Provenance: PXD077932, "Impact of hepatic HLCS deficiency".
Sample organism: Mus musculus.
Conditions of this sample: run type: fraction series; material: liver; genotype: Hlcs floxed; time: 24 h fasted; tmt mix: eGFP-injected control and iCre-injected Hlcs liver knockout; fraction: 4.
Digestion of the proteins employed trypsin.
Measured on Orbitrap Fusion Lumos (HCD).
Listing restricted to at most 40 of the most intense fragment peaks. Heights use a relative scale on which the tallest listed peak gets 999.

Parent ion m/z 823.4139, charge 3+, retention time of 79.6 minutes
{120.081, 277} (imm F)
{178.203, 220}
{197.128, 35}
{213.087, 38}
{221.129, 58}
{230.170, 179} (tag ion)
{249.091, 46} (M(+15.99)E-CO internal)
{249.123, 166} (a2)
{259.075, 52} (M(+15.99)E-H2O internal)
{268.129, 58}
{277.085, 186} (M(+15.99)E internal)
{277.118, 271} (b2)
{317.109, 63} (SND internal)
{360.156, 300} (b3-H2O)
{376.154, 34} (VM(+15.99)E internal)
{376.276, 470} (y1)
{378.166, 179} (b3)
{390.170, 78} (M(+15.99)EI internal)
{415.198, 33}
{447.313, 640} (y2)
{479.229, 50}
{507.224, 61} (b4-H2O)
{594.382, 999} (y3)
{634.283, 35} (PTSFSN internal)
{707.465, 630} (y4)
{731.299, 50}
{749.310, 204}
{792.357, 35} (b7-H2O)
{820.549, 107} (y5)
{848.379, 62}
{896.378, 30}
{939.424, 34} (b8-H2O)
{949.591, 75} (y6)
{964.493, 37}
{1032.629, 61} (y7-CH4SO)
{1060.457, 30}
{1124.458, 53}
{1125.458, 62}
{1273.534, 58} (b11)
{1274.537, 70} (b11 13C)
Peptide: FETFPTSFSNDVM(+15.99)EIIFAK(+229.16)
Assignment confidence: high, 99%
Formula: C112[13C]4H171N22[15N]O34S
Calculated monoisotopic mass: 2467.2184 Da
Precursor mass error: +0.6 ppm
Bond coverage: 9 of 18
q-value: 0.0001
Source protein: UDP-glucuronosyltransferase (Ugt2b36, Q3UEP4)
Residues: 74-92
Protein's organism: Mus musculus
Measured neutral mass: 2467.220 Da